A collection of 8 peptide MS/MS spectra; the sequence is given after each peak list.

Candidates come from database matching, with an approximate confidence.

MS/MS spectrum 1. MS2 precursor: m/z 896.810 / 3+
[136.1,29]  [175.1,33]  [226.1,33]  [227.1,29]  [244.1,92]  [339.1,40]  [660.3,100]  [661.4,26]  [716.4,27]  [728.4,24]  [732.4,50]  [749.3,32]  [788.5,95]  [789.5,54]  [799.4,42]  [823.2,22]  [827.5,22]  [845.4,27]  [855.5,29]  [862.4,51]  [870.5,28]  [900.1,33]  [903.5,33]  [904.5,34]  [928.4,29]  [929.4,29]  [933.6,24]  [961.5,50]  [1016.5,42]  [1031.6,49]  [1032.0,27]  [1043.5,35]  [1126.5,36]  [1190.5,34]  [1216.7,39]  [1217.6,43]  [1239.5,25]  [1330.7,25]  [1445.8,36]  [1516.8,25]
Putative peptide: ENLASIGFFGHADITVLDKPGFIAR
Confidence: 90%
Other candidates: none
Bond coverage: 9 of 24; Protein's organism: Trichodesmium erythraeum
Assigned peaks:
[136.1,29][unknown]  [175.1,33][y1]  [226.1,33][b2-H2O]  [227.1,29][unknown]  [244.1,92][b2]  [339.1,40][unknown]  [660.3,100][y6]  [661.4,26][y6 iso1]  [716.4,27][unknown]  [728.4,24][unknown]  [732.4,50][unknown]  [749.3,32][unknown]  [788.5,95][y7]  [789.5,54][y7 iso1]  [799.4,42][unknown]  [823.2,22][unknown]  [827.5,22][unknown]  [845.4,27][unknown]  [855.5,29][y16^2]  [862.4,51][unknown]  [870.5,28][unknown]  [900.1,33][unknown]  [903.5,33][y8]  [904.5,34][unknown]  [928.4,29][unknown]  [929.4,29][y17^2]  [933.6,24][unknown]  [961.5,50][b9-H2O]  [1016.5,42][y9]  [1031.6,49][unknown]  [1032.0,27][unknown]  [1043.5,35][unknown]  [1126.5,36][unknown]  [1190.5,34][unknown]  [1216.7,39][y11]  [1217.6,43][unknown]  [1239.5,25][unknown]  [1330.7,25][unknown]  [1445.8,36][unknown]  [1516.8,25][unknown]

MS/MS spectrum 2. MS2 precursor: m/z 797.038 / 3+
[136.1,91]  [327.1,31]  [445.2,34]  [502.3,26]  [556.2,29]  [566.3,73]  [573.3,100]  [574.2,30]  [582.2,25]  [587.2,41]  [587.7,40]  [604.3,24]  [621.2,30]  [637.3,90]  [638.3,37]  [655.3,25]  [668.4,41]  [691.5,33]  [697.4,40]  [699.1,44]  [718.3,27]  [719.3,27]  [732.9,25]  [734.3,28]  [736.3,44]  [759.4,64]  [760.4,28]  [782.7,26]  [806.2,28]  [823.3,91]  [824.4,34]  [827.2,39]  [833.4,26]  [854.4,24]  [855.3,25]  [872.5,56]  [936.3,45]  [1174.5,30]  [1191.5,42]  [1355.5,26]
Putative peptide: YNDNNPEKDTYVLSVAGTNM[Oxidation]K
Confidence: 90%
Other candidates: none
Bond coverage: 8 of 20; Protein's organism: Trichodesmium erythraeum
Assigned peaks:
[136.1,91][immonium Y]  [327.1,31][unknown]  [445.2,34][unknown]  [502.3,26][unknown]  [556.2,29][unknown]  [566.3,73][y5]  [573.3,100][unknown]  [574.2,30][unknown]  [582.2,25][unknown]  [587.2,41][b10-H2O^2]  [587.7,40][unknown]  [604.3,24][b5-NH3]  [621.2,30][b5]  [637.3,90][y6]  [638.3,37][y6 iso1]  [655.3,25][unknown]  [668.4,41][unknown]  [691.5,33][unknown]  [697.4,40][unknown]  [699.1,44][unknown]  [718.3,27][b6]  [719.3,27][unknown]  [732.9,25][unknown]  [734.3,28][unknown]  [736.3,44][y7]  [759.4,64][unknown]  [760.4,28][unknown]  [782.7,26][unknown]  [806.2,28][unknown]  [823.3,91][y8]  [824.4,34][y8 iso1]  [827.2,39][b14^2]  [833.4,26][unknown]  [854.4,24][unknown]  [855.3,25][unknown]  [872.5,56][unknown]  [936.3,45][y9]  [1174.5,30][unknown]  [1191.5,42][b10]  [1355.5,26][unknown]

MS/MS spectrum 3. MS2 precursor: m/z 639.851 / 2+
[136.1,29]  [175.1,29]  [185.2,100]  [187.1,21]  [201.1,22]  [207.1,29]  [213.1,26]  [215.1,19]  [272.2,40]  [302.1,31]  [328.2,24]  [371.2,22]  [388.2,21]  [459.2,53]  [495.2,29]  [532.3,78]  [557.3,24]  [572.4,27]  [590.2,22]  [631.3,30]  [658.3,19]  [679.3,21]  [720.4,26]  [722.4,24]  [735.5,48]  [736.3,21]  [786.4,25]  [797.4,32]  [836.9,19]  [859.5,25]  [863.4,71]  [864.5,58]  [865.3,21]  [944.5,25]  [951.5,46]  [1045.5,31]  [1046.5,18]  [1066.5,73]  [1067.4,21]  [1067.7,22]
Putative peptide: VLDSEYLAQLK
Confidence: 99%
Other candidates: none
Bond coverage: 8 of 10; Protein's organism: Trichodesmium erythraeum
Assigned peaks:
[136.1,29][immonium Y]  [175.1,29][unknown]  [185.2,100][a2]  [187.1,21][unknown]  [201.1,22][unknown]  [207.1,29][unknown]  [213.1,26][b2]  [215.1,19][unknown]  [272.2,40][unknown]  [302.1,31][unknown]  [328.2,24][b3]  [371.2,22][y3-NH3]  [388.2,21][y3]  [459.2,53][y4]  [495.2,29][unknown]  [532.3,78][unknown]  [557.3,24][unknown]  [572.4,27][y5]  [590.2,22][y10^2]  [631.3,30][unknown]  [658.3,19][unknown]  [679.3,21][a6]  [720.4,26][unknown]  [722.4,24][unknown]  [735.5,48][y6]  [736.3,21][y6 iso1]  [786.4,25][unknown]  [797.4,32][unknown]  [836.9,19][unknown]  [859.5,25][unknown]  [863.4,71][unknown]  [864.5,58][y7]  [865.3,21][y7 iso1]  [944.5,25][unknown]  [951.5,46][y8]  [1045.5,31][unknown]  [1046.5,18][unknown]  [1066.5,73][y9]  [1067.4,21][y9 iso1]  [1067.7,22][unknown]

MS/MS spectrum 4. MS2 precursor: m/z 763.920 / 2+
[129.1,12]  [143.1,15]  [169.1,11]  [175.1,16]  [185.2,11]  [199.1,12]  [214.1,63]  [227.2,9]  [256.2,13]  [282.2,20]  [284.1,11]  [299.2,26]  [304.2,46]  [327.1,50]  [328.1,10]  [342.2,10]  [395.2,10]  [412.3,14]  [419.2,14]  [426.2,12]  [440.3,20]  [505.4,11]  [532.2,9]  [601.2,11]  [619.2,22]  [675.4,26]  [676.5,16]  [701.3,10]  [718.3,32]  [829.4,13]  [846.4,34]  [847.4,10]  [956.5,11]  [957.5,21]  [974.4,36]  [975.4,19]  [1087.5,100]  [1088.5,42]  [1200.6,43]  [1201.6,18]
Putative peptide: AAALILQQWLDER
Confidence: 99%
Other candidates: none
Bond coverage: 11 of 12; Protein's organism: Trichodesmium erythraeum
Assigned peaks:
[129.1,12][unknown]  [143.1,15][b2]  [169.1,11][unknown]  [175.1,16][y1]  [185.2,11][unknown]  [199.1,12][unknown]  [214.1,63][b3]  [227.2,9][unknown]  [256.2,13][unknown]  [282.2,20][unknown]  [284.1,11][unknown]  [299.2,26][a4]  [304.2,46][y2]  [327.1,50][b4]  [328.1,10][unknown]  [342.2,10][unknown]  [395.2,10][unknown]  [412.3,14][a5]  [419.2,14][y3]  [426.2,12][unknown]  [440.3,20][b5]  [505.4,11][unknown]  [532.2,9][y4]  [601.2,11][unknown]  [619.2,22][unknown]  [675.4,26][unknown]  [676.5,16][unknown]  [701.3,10][y5-NH3]  [718.3,32][y5]  [829.4,13][y6-NH3]  [846.4,34][y6]  [847.4,10][y6 iso1]  [956.5,11][y7-H2O]  [957.5,21][y7-NH3]  [974.4,36][y7]  [975.4,19][y7 iso1]  [1087.5,100][y8]  [1088.5,42][y8 iso1]  [1200.6,43][y9]  [1201.6,18][y9 iso1]

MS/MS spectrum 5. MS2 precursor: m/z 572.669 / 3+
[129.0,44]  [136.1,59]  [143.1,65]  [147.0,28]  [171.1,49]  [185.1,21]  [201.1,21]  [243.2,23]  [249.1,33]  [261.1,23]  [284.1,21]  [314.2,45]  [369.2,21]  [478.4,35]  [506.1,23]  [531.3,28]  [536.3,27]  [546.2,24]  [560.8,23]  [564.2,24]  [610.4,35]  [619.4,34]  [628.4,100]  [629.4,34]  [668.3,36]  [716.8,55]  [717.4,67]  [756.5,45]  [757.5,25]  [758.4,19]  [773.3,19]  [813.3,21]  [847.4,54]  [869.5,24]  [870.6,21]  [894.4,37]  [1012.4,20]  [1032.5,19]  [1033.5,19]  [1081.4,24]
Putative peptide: GILPSESYIKPGTILK
Confidence: 99%
Other candidates: none
Bond coverage: 10 of 15; Protein's organism: Trichodesmium erythraeum
Assigned peaks:
[129.0,44][unknown]  [136.1,59][immonium Y]  [143.1,65][a2]  [147.0,28][y1]  [171.1,49][b2]  [185.1,21][unknown]  [201.1,21][unknown]  [243.2,23][y2-NH3]  [249.1,33][unknown]  [261.1,23][unknown]  [284.1,21][b3]  [314.2,45][unknown]  [369.2,21][unknown]  [478.4,35][y13^3]  [506.1,23][unknown]  [531.3,28][y5]  [536.3,27][b10-NH3^2 or b10-H2O^2]  [546.2,24][unknown]  [560.8,23][y10^2]  [564.2,24][unknown]  [610.4,35][y6-H2O]  [619.4,34][unknown]  [628.4,100][y6]  [629.4,34][y6 iso1]  [668.3,36][y12^2]  [716.8,55][y13^2]  [717.4,67][unknown]  [756.5,45][y7]  [757.5,25][y7 iso1]  [758.4,19][unknown]  [773.3,19][y14^2]  [813.3,21][unknown]  [847.4,54][b8]  [869.5,24][y8]  [870.6,21][unknown]  [894.4,37][unknown]  [1012.4,20][unknown]  [1032.5,19][y9]  [1033.5,19][unknown]  [1081.4,24][unknown]

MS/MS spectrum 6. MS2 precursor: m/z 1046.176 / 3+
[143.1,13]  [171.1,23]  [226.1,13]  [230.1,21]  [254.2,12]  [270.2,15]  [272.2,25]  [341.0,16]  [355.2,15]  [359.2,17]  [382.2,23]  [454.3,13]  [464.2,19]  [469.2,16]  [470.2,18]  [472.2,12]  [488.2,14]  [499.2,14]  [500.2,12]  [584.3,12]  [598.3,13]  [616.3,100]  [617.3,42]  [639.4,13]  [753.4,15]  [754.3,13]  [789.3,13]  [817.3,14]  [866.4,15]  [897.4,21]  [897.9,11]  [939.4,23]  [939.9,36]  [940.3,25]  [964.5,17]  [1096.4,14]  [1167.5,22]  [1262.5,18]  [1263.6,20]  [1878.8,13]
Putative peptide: GLTQVMSAVTLGTPGDAQELADDLHPQDEK
Confidence: 90%
Other candidates: none
Bond coverage: 10 of 29; Protein's organism: Trichodesmium erythraeum
Assigned peaks:
[143.1,13][a2]  [171.1,23][b2]  [226.1,13][unknown]  [230.1,21][unknown]  [254.2,12][b3-H2O]  [270.2,15][unknown]  [272.2,25][b3]  [341.0,16][unknown]  [355.2,15][unknown]  [359.2,17][b7^2]  [382.2,23][b4-H2O]  [454.3,13][unknown]  [464.2,19][unknown]  [469.2,16][unknown]  [470.2,18][unknown]  [472.2,12][unknown]  [488.2,14][unknown]  [499.2,14][b5]  [500.2,12][unknown]  [584.3,12][y10^2]  [598.3,13][y5-H2O]  [616.3,100][y5]  [617.3,42][y5 iso1]  [639.4,13][unknown]  [753.4,15][y6]  [754.3,13][unknown]  [789.3,13][unknown]  [817.3,14][unknown]  [866.4,15][y7]  [897.4,21][unknown]  [897.9,11][unknown]  [939.4,23][unknown]  [939.9,36][y17^2]  [940.3,25][unknown]  [964.5,17][unknown]  [1096.4,14][y9]  [1167.5,22][y10]  [1262.5,18][y11-H2O]  [1263.6,20][y11-NH3]  [1878.8,13][unknown]

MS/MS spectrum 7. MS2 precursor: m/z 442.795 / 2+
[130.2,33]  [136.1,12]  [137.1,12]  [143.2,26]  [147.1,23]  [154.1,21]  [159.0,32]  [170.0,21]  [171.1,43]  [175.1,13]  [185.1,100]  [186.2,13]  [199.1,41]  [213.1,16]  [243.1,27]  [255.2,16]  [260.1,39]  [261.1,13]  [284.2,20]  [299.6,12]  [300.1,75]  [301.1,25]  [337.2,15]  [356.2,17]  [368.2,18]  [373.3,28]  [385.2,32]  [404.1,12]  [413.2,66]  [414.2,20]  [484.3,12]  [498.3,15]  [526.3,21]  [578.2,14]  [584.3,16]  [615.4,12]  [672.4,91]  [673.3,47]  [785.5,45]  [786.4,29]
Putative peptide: VLGLELLK
Confidence: 99%
Other candidates: none
Bond coverage: 6 of 7; Protein's organism: Trichodesmium erythraeum
Assigned peaks:
[130.2,33][unknown]  [136.1,12][unknown]  [137.1,12][unknown]  [143.2,26][unknown]  [147.1,23][y1]  [154.1,21][unknown]  [159.0,32][unknown]  [170.0,21][unknown]  [171.1,43][unknown]  [175.1,13][unknown]  [185.1,100][a2]  [186.2,13][unknown]  [199.1,41][unknown]  [213.1,16][b2]  [243.1,27][y2-NH3]  [255.2,16][unknown]  [260.1,39][y2]  [261.1,13][unknown]  [284.2,20][unknown]  [299.6,12][unknown]  [300.1,75][unknown]  [301.1,25][unknown]  [337.2,15][unknown]  [356.2,17][unknown]  [368.2,18][unknown]  [373.3,28][y3]  [385.2,32][unknown]  [404.1,12][unknown]  [413.2,66][unknown]  [414.2,20][unknown]  [484.3,12][y4-H2O or a5]  [498.3,15][unknown]  [526.3,21][unknown]  [578.2,14][unknown]  [584.3,16][unknown]  [615.4,12][y5]  [672.4,91][y6]  [673.3,47][y6 iso1]  [785.5,45][y7]  [786.4,29][y7 iso1]

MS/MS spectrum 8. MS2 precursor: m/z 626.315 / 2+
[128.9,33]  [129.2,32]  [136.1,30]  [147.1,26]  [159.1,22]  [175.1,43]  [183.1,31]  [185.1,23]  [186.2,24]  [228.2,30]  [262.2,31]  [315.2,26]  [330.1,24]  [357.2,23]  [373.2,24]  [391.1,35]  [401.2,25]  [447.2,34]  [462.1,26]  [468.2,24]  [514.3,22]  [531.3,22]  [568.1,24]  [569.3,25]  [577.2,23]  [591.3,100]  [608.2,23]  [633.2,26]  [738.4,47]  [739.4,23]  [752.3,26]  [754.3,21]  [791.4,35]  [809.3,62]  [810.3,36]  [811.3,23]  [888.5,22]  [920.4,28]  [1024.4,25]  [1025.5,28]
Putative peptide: LNSQAFSLEDK
Confidence: 99%
Other candidates: none
Bond coverage: 8 of 10; Protein's organism: Trichodesmium erythraeum
Assigned peaks:
[128.9,33][unknown]  [129.2,32][y1-H2O]  [136.1,30][unknown]  [147.1,26][y1]  [159.1,22][unknown]  [175.1,43][unknown]  [183.1,31][unknown]  [185.1,23][unknown]  [186.2,24][unknown]  [228.2,30][b2]  [262.2,31][y2]  [315.2,26][b3]  [330.1,24][unknown]  [357.2,23][unknown]  [373.2,24][y3-H2O]  [391.1,35][y3]  [401.2,25][unknown]  [447.2,34][unknown]  [462.1,26][unknown]  [468.2,24][unknown]  [514.3,22][b5]  [531.3,22][unknown]  [568.1,24][unknown]  [569.3,25][unknown]  [577.2,23][unknown]  [591.3,100][y5]  [608.2,23][unknown]  [633.2,26][unknown]  [738.4,47][y6]  [739.4,23][y6 iso1]  [752.3,26][unknown]  [754.3,21][unknown]  [791.4,35][unknown]  [809.3,62][y7]  [810.3,36][y7 iso1]  [811.3,23][unknown]  [888.5,22][unknown]  [920.4,28][y8-NH3]  [1024.4,25][y9]  [1025.5,28][unknown]

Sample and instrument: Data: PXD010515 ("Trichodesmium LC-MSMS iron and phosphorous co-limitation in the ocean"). Sample species: Trichodesmium erythraeum IMS101. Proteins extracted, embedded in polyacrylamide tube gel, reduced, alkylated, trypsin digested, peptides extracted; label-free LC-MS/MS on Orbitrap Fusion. Sample conditions: strain: IMS101. Protease: trypsin. Source instrument: Orbitrap Fusion. The fragment scans are low resolution (about ±0.5 m/z).